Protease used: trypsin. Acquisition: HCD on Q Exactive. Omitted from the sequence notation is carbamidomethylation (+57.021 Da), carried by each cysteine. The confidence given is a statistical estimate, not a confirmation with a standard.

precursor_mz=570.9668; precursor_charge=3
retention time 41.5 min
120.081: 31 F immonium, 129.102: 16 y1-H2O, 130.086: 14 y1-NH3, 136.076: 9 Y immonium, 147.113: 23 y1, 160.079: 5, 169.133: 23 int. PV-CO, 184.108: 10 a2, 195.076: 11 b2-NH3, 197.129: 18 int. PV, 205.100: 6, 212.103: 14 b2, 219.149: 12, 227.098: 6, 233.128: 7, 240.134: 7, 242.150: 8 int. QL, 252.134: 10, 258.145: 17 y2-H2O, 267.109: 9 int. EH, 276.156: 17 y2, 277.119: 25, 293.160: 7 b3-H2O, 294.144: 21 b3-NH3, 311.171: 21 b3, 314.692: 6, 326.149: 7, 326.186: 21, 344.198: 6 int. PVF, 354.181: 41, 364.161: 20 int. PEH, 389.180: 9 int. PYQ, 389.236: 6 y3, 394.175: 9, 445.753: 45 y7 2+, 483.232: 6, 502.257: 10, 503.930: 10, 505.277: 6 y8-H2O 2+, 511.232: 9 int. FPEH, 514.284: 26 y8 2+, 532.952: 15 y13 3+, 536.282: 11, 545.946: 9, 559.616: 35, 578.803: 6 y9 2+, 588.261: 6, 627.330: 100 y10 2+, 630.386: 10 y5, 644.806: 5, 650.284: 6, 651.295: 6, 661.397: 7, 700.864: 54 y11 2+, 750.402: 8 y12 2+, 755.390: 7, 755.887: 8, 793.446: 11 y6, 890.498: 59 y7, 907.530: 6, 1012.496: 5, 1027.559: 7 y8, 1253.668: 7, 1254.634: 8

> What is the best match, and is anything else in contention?
NPVFPEHPYQLIEK, almost certain, 99%